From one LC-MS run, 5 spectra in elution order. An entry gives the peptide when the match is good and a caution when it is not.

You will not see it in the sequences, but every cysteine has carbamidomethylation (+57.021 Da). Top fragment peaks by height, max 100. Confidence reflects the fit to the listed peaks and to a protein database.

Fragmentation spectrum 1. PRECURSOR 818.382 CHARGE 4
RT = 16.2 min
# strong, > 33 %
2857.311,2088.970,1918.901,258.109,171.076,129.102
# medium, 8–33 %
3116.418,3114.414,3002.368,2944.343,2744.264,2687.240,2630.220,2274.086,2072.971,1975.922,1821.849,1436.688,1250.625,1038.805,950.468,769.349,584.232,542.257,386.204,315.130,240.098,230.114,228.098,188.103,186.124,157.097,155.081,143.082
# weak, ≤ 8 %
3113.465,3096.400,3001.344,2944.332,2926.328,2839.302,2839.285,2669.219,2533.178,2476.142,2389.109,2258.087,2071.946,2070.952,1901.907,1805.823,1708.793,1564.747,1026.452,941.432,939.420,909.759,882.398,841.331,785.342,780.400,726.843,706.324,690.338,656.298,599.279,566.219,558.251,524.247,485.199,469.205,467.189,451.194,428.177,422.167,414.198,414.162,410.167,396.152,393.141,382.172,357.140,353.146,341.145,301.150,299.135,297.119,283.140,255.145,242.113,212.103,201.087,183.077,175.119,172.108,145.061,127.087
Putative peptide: GVP[Oxidation]GSP[Oxidation]GGPGSDGKP[Oxidation]GPP[Oxidation]GSQGESGRP[Oxidation]GPP[Oxidation]GPSGPR
Posterior probability: 65%
Runners-up: something unlisted [35%]
Labelled peaks:
127.087 internal GP-CO
129.102 a2
143.082 internal P[Oxidation]G-CO
145.061 internal GS
155.081 internal GP
157.097 b2
171.076 internal P[Oxidation]G
175.119 y1
183.077 internal SP[Oxidation]-H2O
186.124 internal GK
201.087 internal SP[Oxidation]
212.103 internal GGP
228.098 internal P[Oxidation]GG
240.098 internal P[Oxidation]GS-H2O
242.113 internal PGS
255.145 y2-NH3
258.109 internal P[Oxidation]GS
297.119 internal QGE-H2O
299.135 internal GPGS
301.150 internal DGK
315.130 internal QGE
357.140 internal PGSD
382.172 internal P[Oxidation]GGPG
386.204 a5
414.162 internal PGSDG
414.198 b5
428.177 internal P[Oxidation]GSP[Oxidation]G
469.205 internal P[Oxidation]GGPGS
485.199 internal P[Oxidation]GSP[Oxidation]GG
542.257 internal PGSDGK
690.338 y14^2
780.400 y8
882.398 b11
950.468 y10
1038.805 y34^3
1250.625 y13
1436.688 y15
1564.747 y16
1708.793 y18
1821.849 y19
1918.901 y20
1975.922 y21
2070.952 y22-H2O
2071.946 y22-NH3
2088.970 y22
2274.086 y24
2389.109 y25
2476.142 y26
2533.178 y27
2630.220 y28
2669.219 y29-H2O
2687.240 y29
2744.264 y30
2839.302 y31-H2O
2857.311 y31
2926.328 y32-H2O
2944.343 y32
3001.344 y33
3002.368 y33+i
3096.400 b35
3114.414 y34

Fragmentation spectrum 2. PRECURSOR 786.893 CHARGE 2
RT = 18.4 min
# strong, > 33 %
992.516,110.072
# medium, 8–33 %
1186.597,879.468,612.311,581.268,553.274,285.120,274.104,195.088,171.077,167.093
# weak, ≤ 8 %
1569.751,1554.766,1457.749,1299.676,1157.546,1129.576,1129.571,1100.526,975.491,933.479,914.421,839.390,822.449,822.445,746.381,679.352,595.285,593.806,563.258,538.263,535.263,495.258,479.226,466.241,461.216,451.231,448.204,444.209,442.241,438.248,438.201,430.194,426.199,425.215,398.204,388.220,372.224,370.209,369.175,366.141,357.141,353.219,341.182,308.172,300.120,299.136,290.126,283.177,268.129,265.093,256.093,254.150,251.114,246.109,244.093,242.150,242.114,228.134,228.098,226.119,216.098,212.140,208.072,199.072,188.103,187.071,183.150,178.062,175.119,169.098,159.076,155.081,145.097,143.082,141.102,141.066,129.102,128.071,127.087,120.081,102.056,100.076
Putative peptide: DGTLGHP[Oxidation]GPIGP[Oxidation]P[Oxidation]GPR
Posterior probability: 70%
Runners-up: something unlisted [30%]
Labelled peaks:
110.072 imm(H)
127.087 internal GP-CO
141.066 internal GT-H2O
143.082 internal P[Oxidation]G-CO
155.081 internal GP
159.076 internal GT
167.093 internal GH-CO
171.077 internal P[Oxidation]G
175.119 y1
195.088 internal GH
246.109 a3
251.114 internal HP[Oxidation]
256.093 b3-H2O
268.129 internal P[Oxidation]GP
274.104 b3
308.172 internal LGH
369.175 b4-H2O
425.215 y4-NH3
426.199 b5-H2O
442.241 y4
444.209 b5
538.263 y5-NH3
553.274 a6
563.258 b6-H2O
581.268 b6
593.806 y12^2
595.285 y6-NH3
612.311 y6
822.449 y8
879.468 y9
975.491 y10-NH3
992.516 y10
1129.576 y11
1186.597 y12
1299.676 y13
1457.749 y15

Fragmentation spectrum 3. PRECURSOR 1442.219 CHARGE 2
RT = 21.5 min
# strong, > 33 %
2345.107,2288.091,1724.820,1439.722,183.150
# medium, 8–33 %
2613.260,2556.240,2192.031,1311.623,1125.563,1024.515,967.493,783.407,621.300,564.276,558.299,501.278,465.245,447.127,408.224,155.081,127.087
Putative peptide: GLTGPIGPP[Oxidation]GPAGAP[Oxidation]GDKGETGPSGPAGPTGAR
Posterior probability: 35%
Runners-up: something unlisted [65%]
Labelled peaks:
127.087 internal GP-CO
155.081 internal GP
408.224 b5-H2O
501.278 y5
558.299 y6
783.407 y9
967.493 y11
1024.515 y12
1125.563 y13
1311.623 y15
1439.722 y16
1724.820 y19
2288.091 y26
2345.107 y27

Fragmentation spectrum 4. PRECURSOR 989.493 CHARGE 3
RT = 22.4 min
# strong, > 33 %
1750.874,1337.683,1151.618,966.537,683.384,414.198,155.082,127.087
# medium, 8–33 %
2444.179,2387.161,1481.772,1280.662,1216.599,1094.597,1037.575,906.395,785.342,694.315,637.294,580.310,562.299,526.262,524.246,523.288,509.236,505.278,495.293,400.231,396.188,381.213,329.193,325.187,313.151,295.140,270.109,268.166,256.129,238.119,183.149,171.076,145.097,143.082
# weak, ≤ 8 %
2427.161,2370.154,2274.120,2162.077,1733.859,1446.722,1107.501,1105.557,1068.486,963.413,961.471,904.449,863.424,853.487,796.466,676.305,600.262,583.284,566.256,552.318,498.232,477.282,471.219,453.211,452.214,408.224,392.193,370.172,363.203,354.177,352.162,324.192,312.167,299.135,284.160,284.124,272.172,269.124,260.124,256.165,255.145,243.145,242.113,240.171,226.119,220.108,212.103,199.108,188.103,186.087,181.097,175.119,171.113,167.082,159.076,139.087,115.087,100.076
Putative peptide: GPTGPIGP[Oxidation]P[Oxidation]GPAGQP[Oxidation]GDKGEGGAP[Oxidation]GLP[Oxidation]GIAGPR
Posterior probability: 70%
Runners-up: something unlisted [30%]
Labelled peaks:
127.087 a2
143.082 internal GP[Oxidation]-CO
155.082 b2
159.076 internal TG
171.076 internal GP[Oxidation]
171.113 internal IG
175.119 y1
181.097 internal PT-H2O
186.087 internal GQ
199.108 internal PT
226.119 internal GPA
238.119 b3-H2O
242.113 internal QP[Oxidation]
255.145 y2-NH3
256.129 b3
268.166 internal GPI
272.172 y2
284.124 internal GP[Oxidation]P[Oxidation]
284.160 internal IGP[Oxidation]
295.140 b4-H2O
299.135 internal GQP[Oxidation]
312.167 y3-NH3
313.151 b4
325.187 internal GPIG
329.193 y3
354.177 internal PAGQ
370.172 internal AGQP[Oxidation]
381.213 internal PIGP[Oxidation]
392.193 b5-H2O
396.188 internal P[Oxidation]GPAG
400.231 y4
414.198 internal P[Oxidation]GDK
452.214 internal P[Oxidation]P[Oxidation]GPA
471.219 internal P[Oxidation]GDKG
495.293 a6
505.278 b6-H2O
509.236 internal P[Oxidation]P[Oxidation]GPAG
523.288 b6
524.246 internal P[Oxidation]GPAGQ
552.318 a7
562.299 b7-H2O
580.310 b7
600.262 internal P[Oxidation]GDKGE
683.384 y7
796.466 y8
853.487 y9
863.424 b10
904.449 y30^3
966.537 y10
1037.575 y11
1094.597 y12
1151.618 y13
1216.599 b14
1280.662 y14
1337.683 y15
1446.722 y32-NH3^2
1733.859 y19-NH3
1750.874 y19
2274.120 y25
2370.154 y26-NH3
2387.161 y26
2427.161 y27-NH3
2444.179 y27

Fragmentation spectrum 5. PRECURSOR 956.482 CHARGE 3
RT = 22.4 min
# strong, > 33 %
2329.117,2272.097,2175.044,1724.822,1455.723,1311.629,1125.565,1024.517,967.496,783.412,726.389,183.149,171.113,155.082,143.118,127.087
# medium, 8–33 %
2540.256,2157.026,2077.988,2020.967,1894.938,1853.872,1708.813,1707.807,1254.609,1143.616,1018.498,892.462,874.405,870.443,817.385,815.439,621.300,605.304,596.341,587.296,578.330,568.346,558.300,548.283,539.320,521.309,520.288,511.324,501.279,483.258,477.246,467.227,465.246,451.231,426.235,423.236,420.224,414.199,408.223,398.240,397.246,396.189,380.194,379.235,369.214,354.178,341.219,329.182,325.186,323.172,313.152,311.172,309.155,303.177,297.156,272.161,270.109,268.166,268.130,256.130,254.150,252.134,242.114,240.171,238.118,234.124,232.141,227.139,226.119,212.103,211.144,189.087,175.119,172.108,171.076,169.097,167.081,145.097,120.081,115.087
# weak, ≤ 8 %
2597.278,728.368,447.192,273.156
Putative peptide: not identified

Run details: Species of origin: Equus caballus. Experimental condition: material: superficial digital flexor tendon fascicles; time: 1-2 years. Cleaved with trypsin. Acquisition was done on Q Exactive.